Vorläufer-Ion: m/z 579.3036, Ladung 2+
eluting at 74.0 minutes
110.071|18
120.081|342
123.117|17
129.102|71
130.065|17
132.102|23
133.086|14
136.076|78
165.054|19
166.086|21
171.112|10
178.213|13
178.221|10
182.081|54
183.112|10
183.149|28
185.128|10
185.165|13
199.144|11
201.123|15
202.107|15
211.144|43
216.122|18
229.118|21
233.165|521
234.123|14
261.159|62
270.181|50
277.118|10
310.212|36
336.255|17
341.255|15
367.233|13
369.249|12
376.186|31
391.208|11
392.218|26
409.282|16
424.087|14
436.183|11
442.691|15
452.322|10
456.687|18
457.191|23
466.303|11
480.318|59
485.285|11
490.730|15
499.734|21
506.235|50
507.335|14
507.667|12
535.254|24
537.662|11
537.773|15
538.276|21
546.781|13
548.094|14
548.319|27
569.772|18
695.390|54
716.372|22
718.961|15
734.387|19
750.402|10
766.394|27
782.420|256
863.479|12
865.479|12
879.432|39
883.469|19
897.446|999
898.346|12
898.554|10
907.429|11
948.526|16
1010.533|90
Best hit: FIDSFRPLY [99%]
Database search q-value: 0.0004 | Protein: Translocation protein SEC62 (SEC62, Q99442) | Position in protein: 274-282 | Precursor neutral mass: 1156.593 Da
Assigned peaks: 897.446 is y7, 233.165 is a2, 120.081 is immonium F, 782.420 is y6, 1010.533 is y8, 136.076 is immonium Y, 261.159 is b2, 182.081 is y1, 695.390 is y5, 506.235 is internal-DSFR, 211.144 is internal-PL, 879.432 is y7-H2O, 376.186 is b3, 183.149 is internal-PL-CO, 766.394 is b6, 548.319 is y4, 392.218 is y3, 229.118 is internal-ID, 201.123 is internal-ID-CO, 391.208 is internal-SFR

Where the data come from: The origin of the sample is Homo sapiens. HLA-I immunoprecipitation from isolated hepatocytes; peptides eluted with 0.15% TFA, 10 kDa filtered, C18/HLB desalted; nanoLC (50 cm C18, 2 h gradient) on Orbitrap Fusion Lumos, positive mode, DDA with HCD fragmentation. Experimental condition: extract: HLA-I bound peptides (immunoprecipitation). Which protease was used? None; the peptides were measured undigested. Run on Orbitrap Fusion Lumos, fragmented with HCD.